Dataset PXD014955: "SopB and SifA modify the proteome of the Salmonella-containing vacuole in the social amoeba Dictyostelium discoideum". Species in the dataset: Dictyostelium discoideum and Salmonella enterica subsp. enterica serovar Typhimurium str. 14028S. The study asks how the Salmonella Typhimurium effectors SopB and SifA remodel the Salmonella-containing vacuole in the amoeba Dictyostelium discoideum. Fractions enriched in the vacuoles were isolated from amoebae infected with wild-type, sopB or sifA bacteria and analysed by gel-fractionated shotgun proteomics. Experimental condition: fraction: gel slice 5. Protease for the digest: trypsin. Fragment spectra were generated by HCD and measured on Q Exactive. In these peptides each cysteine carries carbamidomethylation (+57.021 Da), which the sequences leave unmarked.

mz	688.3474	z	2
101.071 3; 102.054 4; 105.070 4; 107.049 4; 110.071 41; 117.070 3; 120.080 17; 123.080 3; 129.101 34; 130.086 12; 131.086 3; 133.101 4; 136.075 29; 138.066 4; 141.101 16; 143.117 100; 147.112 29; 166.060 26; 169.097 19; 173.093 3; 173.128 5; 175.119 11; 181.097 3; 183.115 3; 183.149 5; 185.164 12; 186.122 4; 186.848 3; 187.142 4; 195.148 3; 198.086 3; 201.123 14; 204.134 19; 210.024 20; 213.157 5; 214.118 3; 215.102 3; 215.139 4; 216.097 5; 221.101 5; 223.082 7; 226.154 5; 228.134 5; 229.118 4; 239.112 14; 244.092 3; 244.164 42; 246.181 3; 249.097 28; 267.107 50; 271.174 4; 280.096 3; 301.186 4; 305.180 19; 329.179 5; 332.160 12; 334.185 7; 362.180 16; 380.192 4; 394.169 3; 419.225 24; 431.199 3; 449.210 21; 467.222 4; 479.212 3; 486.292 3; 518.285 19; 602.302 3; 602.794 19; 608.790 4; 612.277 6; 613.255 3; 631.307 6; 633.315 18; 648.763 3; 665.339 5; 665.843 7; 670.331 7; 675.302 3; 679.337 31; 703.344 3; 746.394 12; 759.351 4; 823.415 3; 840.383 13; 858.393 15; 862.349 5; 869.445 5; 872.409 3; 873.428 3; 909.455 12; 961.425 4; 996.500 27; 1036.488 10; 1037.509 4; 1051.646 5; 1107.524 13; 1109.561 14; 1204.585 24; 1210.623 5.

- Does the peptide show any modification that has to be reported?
  Yes, specifically formylation on the N-terminus.

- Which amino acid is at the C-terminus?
  Lysine, written K.

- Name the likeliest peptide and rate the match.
  (fo)-HTLSYLDVNTGK, good, 90%

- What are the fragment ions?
  147.11 -> y1 | 204.13 -> y2 | 305.18 -> y3 | 419.23 -> y4 | 518.29 -> y5 | 633.32 -> y6 | 746.39 -> y7 | 909.46 -> y8 | 996.50 -> y9 | 1109.56 -> y10 | 1210.62 -> y11 | 166.06 -> b1 | 267.11 -> b2 | 380.19 -> b3 | 467.22 -> b4 | 858.39 -> b7 | 129.10 -> y1-H2O | 130.09 -> y1-NH3 | 186.12 -> y2-H2O | 249.10 -> b2-H2O | 362.18 -> b3-H2O | 449.21 -> b4-H2O | 612.28 -> b5-H2O | 840.38 -> b7-H2O | 138.07 -> a1 | 239.11 -> a2 | 679.34 -> prec-H2O++ | 173.13 -> LS-CO internal | 187.14 -> TL-CO internal | 198.09 -> NT-H2O internal | 201.12 -> LS internal | 214.12 -> VN internal | 215.10 -> DV internal | 215.14 -> TL internal | 216.10 -> NT internal | 229.12 -> LD internal | 479.21 -> SYLD internal | 110.07 -> imm(H) | 136.08 -> imm(Y)